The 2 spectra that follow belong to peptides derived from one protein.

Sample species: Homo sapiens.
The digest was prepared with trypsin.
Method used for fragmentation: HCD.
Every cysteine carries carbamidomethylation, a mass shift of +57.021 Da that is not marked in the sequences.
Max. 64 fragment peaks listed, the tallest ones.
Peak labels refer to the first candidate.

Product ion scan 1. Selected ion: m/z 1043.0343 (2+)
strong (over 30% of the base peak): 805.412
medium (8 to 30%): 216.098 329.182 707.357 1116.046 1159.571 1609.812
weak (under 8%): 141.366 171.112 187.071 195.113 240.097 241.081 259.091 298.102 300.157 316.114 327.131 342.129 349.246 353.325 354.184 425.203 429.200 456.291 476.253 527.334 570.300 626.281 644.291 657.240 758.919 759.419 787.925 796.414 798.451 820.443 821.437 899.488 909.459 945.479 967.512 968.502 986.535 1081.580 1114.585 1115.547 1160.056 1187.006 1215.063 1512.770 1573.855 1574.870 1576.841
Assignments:
456.291  y4
527.334  y5
798.451  y8
899.488  y9
986.535  y10
1114.585  y11
1512.770  y15
1609.812  y16
805.412  y16 2+
216.098  b2
329.182  b3
476.253  b4
968.502  y10-H2O
796.414  y16-H2O 2+
195.113  int(PP)
425.203  int(PPTE)
Matches:
#1 SQLFPPTEAQSTAAEAPLAR - confident

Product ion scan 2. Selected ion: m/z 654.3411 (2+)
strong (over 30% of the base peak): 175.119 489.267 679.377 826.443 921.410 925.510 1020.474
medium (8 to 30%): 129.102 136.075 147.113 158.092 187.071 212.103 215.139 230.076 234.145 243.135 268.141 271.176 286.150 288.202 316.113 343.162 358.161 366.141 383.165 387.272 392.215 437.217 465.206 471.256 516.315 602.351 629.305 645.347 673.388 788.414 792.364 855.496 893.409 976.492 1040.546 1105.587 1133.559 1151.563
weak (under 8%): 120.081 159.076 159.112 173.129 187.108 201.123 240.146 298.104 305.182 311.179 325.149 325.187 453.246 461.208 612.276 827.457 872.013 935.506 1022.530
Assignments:
175.119  y1
288.202  y2
387.272  y3
516.315  y4
679.377  y5
826.443  y6
925.510  y7
1040.546  y8
268.141  b2
383.165  b3
629.305  b5
792.364  b6
921.410  b7
461.208  b7 2+
1020.474  b8
1133.559  b9
158.092  y1-NH3
271.176  y2-NH3
1022.530  y8-H2O
366.141  b3-NH3
465.206  b4-NH3
612.276  b5-NH3
240.146  a2
893.409  a7
120.081  F immonium
136.075  Y immonium
Matches:
#1 (pyro)-QRDVFYEVLR - confident

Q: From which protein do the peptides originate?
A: Codanin-1 (CDAN1, Q8IWY9).

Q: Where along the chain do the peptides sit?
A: SQLFPPTEAQSTAAEAPLAR (98-117), QRDVFYEVLR (455-464).

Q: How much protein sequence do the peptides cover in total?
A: The protein has 1227 residues and they cover 30 of them (2%).